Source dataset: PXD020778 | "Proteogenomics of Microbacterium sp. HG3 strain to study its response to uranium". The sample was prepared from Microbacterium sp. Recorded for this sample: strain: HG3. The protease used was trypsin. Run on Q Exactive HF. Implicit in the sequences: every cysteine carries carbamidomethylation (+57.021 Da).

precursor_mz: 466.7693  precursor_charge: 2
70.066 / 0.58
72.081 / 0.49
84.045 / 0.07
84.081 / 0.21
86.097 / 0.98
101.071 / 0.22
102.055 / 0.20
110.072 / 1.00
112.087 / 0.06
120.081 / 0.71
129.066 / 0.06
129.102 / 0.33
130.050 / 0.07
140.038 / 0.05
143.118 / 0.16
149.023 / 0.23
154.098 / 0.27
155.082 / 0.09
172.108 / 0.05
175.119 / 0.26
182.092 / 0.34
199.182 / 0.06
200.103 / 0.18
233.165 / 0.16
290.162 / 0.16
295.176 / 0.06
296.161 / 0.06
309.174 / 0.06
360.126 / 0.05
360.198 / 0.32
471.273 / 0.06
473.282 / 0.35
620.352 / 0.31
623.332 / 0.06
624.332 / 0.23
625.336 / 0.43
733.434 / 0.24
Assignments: 84.045 imm. Q-NH3, 86.097 imm. L/I, 101.071 a_1, 112.087 imm. R-NH3, 120.081 imm. F, 172.108 a_2, 175.119 y_1, 182.092 b_2-H2O, 200.103 b_2, 295.176 b_3-H2O, 296.161 b_3-NH3, 360.198 y_3, 473.282 y_4, 620.352 y_5, 733.434 y_6
Sequence: QALFIANR
ID confidence: confident
Observed mass: 931.524 Da; Residues the ladder does not order: Q1-A2, A6-N7